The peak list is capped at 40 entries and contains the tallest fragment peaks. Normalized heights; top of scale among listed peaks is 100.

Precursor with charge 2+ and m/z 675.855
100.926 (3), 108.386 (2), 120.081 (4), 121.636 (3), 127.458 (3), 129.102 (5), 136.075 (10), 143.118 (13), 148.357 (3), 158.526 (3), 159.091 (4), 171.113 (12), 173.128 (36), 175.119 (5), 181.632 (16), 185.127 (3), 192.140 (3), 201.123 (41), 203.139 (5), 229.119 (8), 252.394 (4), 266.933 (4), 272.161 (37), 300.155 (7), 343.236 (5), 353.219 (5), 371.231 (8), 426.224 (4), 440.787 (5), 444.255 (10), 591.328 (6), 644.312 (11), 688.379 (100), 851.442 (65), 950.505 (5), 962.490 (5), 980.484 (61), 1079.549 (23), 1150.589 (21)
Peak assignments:
m/z 175.12: y1 +R
m/z 444.26: y4 +PTA
m/z 591.33: y5 +F
m/z 688.38: y6 +P
m/z 851.44: y7 +Y
m/z 426.22: y7++
m/z 980.48: y8 +E
m/z 1079.55: y9 +V
m/z 1150.59: y10 +A
m/z 201.12: b2 +SL
m/z 272.16: b3 +A
m/z 371.23: b4 +V
m/z 353.22: b4-H2O
m/z 173.13: a2
m/z 343.24: a4
m/z 143.12: int. AV-CO
m/z 171.11: int. AV
m/z 185.13: int. LA
m/z 229.12: int. VE
m/z 300.16: int. AVE
m/z 120.08: imm F
m/z 136.08: imm Y
Hits:
1. SLAVEYPFPTAR | firm, 99%
Mods: none
Molecular formula: C63H95N15O18
Bond coverage: 8 of 11
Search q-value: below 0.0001
Measured neutral mass: 1349.695 Da

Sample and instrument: Sampled organism(s): Arabidopsis thaliana. Sample details: genotype: DCS2 overexpression (YFP tag); treatment: immunoprecipitation bait DCS2 (YFP tag). The digest was prepared with trypsin. Data were collected with HCD fragmentation on Orbitrap Fusion.